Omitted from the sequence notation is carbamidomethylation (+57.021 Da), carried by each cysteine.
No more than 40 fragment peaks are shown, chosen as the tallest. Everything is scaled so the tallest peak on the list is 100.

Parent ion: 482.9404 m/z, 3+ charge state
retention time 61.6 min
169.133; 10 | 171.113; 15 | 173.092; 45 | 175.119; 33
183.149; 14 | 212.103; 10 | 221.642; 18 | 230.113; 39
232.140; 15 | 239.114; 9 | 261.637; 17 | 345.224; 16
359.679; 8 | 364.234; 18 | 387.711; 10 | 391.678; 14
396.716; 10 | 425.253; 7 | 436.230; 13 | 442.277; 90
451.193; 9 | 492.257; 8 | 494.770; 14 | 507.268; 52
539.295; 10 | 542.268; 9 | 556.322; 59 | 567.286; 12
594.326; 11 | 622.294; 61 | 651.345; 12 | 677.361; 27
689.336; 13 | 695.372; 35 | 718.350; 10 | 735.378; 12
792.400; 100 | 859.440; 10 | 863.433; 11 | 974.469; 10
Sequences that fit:
1. LIHTETPVNPIGR (99%)
Precursor error: +0.2 ppm; Cleavages seen: 9 of 12; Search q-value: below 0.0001; Protein: Cys/Met metabolism PLP-dependent enzyme family protein (SPO0413, Q5LWC9); Organism: Ruegeria pomeroyi; Neutral mass: 1445.799 Da; Stretches of unproven order: L1-H3, T4-E5
Assigned peaks: y1 = 175.119, y4++ = 221.642, y2 = 232.140, y3 = 345.224, b3 = 364.234, b7-H2O++ = 387.711, b7++ = 396.716, y4-NH3 = 425.253, y4 = 442.277, y5-NH3 = 539.295, y5 = 556.322, b5 = 594.326, b6-H2O = 677.361, b6 = 695.372

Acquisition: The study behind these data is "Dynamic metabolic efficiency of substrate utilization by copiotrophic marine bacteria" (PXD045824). The study's record names Alteromonas macleodii and Ruegeria pomeroyi DSS-3. Sample details: strain: DSS-3; material: cells; medium: glucose + acetate. Proteins were digested with trypsin. What were the spectra measured on? Orbitrap Fusion.